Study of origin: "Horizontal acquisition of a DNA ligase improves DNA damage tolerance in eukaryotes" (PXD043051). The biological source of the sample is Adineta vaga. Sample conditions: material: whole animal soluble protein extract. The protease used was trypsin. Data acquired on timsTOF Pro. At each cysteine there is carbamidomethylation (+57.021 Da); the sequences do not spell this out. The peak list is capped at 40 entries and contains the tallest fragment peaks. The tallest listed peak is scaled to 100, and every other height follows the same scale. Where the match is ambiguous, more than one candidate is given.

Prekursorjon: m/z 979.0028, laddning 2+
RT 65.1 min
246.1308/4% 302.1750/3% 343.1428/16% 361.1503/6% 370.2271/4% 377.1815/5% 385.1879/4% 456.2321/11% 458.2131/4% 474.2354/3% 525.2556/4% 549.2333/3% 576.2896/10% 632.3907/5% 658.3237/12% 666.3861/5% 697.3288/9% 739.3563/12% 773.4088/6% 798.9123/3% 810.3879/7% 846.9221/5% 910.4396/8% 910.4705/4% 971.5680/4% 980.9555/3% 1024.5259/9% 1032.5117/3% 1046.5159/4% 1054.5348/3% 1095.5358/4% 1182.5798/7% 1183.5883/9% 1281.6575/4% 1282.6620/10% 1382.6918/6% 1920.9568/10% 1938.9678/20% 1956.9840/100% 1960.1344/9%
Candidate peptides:
#1 CLSLTTLSAVTAYHYTR (prob. 90%)
Precursor mass error: +6.9 ppm
Protein match: phosphatidylserine decarboxylase (EDS130_LOCUS19715, A0A814NLU3)
Measured neutral mass: 1955.991 Da
Peak labels: 246.1308 [a2] | 343.1428 [b3-18] | 361.1503 [b3] | 456.2321 [b4-18] | 474.2354 [b4] | 576.2896 [y4] | 658.3237 [b6-18] | 739.3563 [y5] | 798.9123 [y14^2] | 810.3879 [y6] | 1281.6575 [y11] | 1382.6918 [y12] | 1956.9840 [precursor]